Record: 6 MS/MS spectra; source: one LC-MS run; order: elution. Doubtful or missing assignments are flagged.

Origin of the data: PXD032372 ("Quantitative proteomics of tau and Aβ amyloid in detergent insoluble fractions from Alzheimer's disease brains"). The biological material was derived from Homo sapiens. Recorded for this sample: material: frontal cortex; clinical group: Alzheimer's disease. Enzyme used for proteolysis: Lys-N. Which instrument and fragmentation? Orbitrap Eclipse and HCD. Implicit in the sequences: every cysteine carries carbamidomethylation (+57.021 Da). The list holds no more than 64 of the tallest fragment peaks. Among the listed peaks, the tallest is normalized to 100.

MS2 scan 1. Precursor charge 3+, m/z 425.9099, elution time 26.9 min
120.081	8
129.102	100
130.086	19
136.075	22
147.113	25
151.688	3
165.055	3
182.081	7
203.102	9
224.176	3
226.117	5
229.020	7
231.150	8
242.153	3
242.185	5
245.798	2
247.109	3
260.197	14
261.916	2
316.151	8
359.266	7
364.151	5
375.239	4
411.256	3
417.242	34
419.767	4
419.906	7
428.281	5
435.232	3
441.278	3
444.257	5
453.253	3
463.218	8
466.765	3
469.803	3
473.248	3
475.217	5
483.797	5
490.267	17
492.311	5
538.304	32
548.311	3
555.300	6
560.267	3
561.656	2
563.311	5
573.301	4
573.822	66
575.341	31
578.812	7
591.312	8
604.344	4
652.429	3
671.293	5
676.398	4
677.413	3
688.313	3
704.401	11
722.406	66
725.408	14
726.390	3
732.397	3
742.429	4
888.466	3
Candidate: KLAQIRQQQY
Reliability: 90%
Other contenders: none in contention
Fragment assignments:
182.081 y(1)
242.185 b(2)
441.278 b(4)
419.767 b(7)²⁺
483.797 b(8)²⁺
224.176 b(2)-H2O
411.256 b(7)-NH3²⁺
419.906 parent-H2O³⁺
136.075 immonium Y

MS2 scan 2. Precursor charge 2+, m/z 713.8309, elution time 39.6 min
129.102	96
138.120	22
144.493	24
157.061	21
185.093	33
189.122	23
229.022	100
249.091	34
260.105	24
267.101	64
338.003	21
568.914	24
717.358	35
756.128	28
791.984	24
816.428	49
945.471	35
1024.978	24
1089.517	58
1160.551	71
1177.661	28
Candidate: KVCVETVESGAM[Oxidation]T
Reliability: 90%
Other contenders: none in contention
From protein: Isocitrate dehydrogenase [NADP], mitochondrial (IDH2, P48735)
Location: 400-412
Protein's organism: Homo sapiens
Fragment assignments:
267.101 y(2)
717.358 b(6)
816.428 b(7)
945.471 b(8)
1089.517 b(10)
1160.551 b(11)
249.091 y(2)-H2O
260.105 int VC

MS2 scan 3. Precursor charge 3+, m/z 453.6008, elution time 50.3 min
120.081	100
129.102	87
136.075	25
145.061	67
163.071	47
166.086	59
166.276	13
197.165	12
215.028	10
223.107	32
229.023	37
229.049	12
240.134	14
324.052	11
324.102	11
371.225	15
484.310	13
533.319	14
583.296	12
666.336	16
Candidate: KELIQKELTIGS
Reliability: 90%
Other contenders: none in contention
From protein: Protein S100-A6 (S100A6, P06703)
Location: 35-46
Protein's organism: Homo sapiens
Fragment assignments:
163.071 y(2)
371.225 b(3)
484.310 b(4)
145.061 y(2)-H2O
240.134 b(2)-H2O
533.319 b(9)-H2O²⁺

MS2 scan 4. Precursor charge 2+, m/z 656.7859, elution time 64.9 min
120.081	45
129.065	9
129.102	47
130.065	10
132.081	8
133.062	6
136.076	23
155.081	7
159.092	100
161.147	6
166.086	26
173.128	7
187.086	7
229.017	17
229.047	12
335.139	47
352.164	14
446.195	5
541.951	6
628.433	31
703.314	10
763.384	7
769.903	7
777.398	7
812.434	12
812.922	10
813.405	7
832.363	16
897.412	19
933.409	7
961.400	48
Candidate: KNM[Oxidation]QNAEEWF
Reliability: 90%
Other contenders: none in contention
From protein: Neurofilament light polypeptide (NEFL, P07196)
Location: 271-280
Protein's organism: Homo sapiens
Fragment assignments:
166.086 y(1)
352.164 y(2)
703.314 b(6)
832.363 b(7)
961.400 b(8)
933.409 a(8)
120.081 immonium F
159.092 immonium W

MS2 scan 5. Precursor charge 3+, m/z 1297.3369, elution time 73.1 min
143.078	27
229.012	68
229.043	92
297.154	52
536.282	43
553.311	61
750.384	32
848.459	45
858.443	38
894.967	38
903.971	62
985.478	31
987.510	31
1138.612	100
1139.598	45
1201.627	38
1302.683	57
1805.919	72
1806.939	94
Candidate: KQPQAPPTPQQTPSTQAQGLPAQAQATPQHQQQLFL
Reliability: 60%
Other contenders: none in contention
Fragment assignments:
1138.612 y(9)
1805.919 y(16)
553.311 b(5)
848.459 b(8)
1201.627 b(11)
1302.683 b(12)
858.443 b(16)²⁺
894.967 y(16)-NH3²⁺
536.282 b(5)-NH3
297.154 int PQA

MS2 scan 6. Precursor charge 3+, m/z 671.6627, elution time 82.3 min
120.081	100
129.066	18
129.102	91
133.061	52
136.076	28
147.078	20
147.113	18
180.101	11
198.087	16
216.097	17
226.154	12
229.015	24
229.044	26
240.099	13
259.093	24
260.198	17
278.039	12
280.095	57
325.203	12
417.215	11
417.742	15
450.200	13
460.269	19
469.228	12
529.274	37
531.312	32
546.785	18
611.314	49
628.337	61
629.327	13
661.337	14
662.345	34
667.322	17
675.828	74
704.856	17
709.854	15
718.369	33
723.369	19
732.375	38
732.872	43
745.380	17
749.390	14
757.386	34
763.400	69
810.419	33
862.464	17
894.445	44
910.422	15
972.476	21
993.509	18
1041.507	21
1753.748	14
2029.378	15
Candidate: KNATNVEQSFMTMAAEIK
Reliability: 99%
Other contenders: none in contention
From protein: Ras-related protein Rab-1A (RAB1A, P62820)
Location: 156-173
Protein's organism: Homo sapiens
Fragment assignments:
147.113 y(1)
260.198 y(2)
460.269 y(4)
531.312 y(5)
662.345 y(6)
763.400 y(7)
894.445 y(8)
1041.507 y(9)
529.274 b(5)
628.337 b(6)
757.386 b(7)
972.476 b(9)
129.102 y(1)-H2O
745.380 y(7)-H2O
611.314 b(6)-NH3
667.322 b(12)-H2O²⁺
120.081 immonium F